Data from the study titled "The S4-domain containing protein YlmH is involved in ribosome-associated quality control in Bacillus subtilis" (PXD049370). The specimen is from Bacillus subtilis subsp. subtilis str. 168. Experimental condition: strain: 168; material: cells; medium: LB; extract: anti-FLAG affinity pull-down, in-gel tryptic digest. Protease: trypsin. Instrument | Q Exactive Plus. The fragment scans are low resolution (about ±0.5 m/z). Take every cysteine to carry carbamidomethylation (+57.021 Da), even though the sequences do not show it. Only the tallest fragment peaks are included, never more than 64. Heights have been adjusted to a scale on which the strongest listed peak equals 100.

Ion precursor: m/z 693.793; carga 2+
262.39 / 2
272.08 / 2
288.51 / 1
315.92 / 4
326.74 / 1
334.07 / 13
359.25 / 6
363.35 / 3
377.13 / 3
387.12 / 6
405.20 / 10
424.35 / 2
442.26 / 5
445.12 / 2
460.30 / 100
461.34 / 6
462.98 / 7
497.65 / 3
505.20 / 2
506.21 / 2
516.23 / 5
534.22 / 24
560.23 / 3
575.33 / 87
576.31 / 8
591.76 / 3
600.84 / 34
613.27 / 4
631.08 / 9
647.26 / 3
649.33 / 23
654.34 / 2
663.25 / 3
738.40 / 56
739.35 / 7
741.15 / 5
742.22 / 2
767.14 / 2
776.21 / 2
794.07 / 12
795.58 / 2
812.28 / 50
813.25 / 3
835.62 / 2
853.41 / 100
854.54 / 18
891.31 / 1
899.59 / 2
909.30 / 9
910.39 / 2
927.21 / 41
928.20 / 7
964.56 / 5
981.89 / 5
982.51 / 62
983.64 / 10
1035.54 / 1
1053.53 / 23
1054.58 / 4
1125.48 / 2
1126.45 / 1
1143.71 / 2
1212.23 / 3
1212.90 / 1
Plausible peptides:
1. ADFAEDYDPTSR: very strong, 99%
Modifications: none | Formula: C59H83N15O24 | Calculated monoisotopic mass: 1385.5735 Da | Matched intensity: 87% | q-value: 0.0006 | Protein: Methyl-accepting chemotaxis protein McpC (mcpC, P54576) | Taxon: Bacillus subtilis | Precursor neutral mass: 1385.571 Da | Order not shown by the fragments: A1-D2, S11-R12
Identified fragments:
334.07	b(3)
363.35	y(3)
377.13	a(4)
387.12	b(4)-H2O
405.20	b(4)
442.26	y(4)-H2O
460.30	y(4)
461.34	y(4)+i
506.21	a(5)
516.23	b(5)-H2O
534.22	b(5)
575.33	y(5)
576.31	y(5)+i
600.84	y(10)^2
649.33	b(6)
738.40	y(6)
739.35	y(6)+i
812.28	b(7)
813.25	b(7)+i
853.41	y(7)
854.54	y(7)+i
909.30	b(8)-H2O
927.21	b(8)
928.20	b(8)+i
964.56	y(8)-H2O
982.51	y(8)
983.64	y(8)+i
1053.53	y(9)
1054.58	y(9)+i
1125.48	b(10)
1126.45	b(10)+i